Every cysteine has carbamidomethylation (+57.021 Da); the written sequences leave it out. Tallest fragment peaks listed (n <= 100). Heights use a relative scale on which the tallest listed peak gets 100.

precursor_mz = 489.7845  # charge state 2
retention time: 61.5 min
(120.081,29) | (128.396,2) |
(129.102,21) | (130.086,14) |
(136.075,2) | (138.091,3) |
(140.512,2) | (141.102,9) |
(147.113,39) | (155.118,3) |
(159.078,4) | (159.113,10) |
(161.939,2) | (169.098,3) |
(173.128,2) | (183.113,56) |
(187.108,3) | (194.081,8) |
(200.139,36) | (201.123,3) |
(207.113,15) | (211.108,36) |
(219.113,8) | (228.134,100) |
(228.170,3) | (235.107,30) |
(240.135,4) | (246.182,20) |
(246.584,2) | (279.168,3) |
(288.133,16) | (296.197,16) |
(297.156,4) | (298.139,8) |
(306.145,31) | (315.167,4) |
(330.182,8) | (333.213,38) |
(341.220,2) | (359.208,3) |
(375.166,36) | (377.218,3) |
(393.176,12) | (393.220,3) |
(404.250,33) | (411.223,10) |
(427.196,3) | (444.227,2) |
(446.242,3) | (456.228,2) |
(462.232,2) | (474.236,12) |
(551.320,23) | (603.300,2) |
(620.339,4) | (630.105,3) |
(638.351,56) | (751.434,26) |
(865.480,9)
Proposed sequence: LNISFASVK
Confidence: 0.99
Modifications: none | Theoretical neutral mass: 977.5546 Da | Bond coverage: 8 of 8 | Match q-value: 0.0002 | Source protein: Pyruvate, phosphate dikinase (ppdK, Q73MK7) | Position in protein: 659-667 | Taxon: Treponema denticola | Neutral mass: 977.554 Da
Peak assignments:
  120.081 imm(F)
  129.102 y1-H2O
  130.086 y1-NH3
  147.113 y1
  159.078 internal AS
  159.113 internal SV-CO
  169.098 internal SV-H2O
  173.128 internal IS-CO
  183.113 internal IS-H2O
  187.108 internal SV
  200.139 a2
  201.123 internal IS
  207.113 internal SF-CO
  211.108 b2-NH3
  219.113 internal FA
  228.134 b2
  228.170 y2-H2O
  235.107 internal SF
  246.182 y2
  288.133 internal SFA-H2O
  297.156 internal NIS-H2O
  306.145 internal SFA
  315.167 internal NIS
  333.213 y3
  341.220 b3
  393.176 internal SFAS
  404.250 y4
  411.223 b4-NH3
  462.232 internal NISF
  551.320 y5
  620.339 y6-H2O
  638.351 y6
  751.434 y7
  865.480 y8

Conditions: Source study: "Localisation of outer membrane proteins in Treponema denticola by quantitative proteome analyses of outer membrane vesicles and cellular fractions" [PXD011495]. Sample species: Treponema denticola ATCC 35405. Conditions of this sample: strain: ATCC 35405. Digest: trypsin. Measured on Q Exactive.